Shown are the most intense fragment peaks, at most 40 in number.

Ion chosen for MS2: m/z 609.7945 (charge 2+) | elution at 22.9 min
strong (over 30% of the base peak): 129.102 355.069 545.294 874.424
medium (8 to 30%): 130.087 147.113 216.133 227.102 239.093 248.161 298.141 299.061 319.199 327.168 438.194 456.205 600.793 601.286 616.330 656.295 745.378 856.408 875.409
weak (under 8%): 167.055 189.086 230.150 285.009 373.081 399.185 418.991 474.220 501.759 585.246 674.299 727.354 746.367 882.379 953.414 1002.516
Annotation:
ion	m/z
y1	147.11
y2	248.16
y3	319.20
y5	545.29
y6	616.33
y7	745.38
y8	874.42
y9	1002.52
y9^2	501.76
b4	474.22
b6	674.30
y1-H2O	129.10
y1-NH3	130.09
y2-H2O	230.15
y7-H2O	727.35
y8-H2O	856.41
b3-H2O	327.17
b4-H2O	456.21
b5-H2O	585.25
b6-H2O	656.30
b8-H2O	882.38
b9-H2O	953.41
a2	189.09
prec-H2O^2	600.79
prec-NH3^2	601.29
int(SK)	216.13
int(PE)	227.10
int(EAP)	298.14
int(PEAT)	399.19
Best candidate: ESKEEAPEATK
Match probability: 99%
Close rivals: -
Chemical formula: C50H83N13O22
Calculated mass: 1217.5776 Da
Share of listed intensity explained: 81%
Bonds covered: 8 of 10
Taxon: Rattus norvegicus
Neutral mass: 1217.574 Da

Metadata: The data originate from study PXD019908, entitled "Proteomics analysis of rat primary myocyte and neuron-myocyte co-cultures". Sampled organism(s): Rattus norvegicus. The proteins had been digested by trypsin. Recorded on Q Exactive.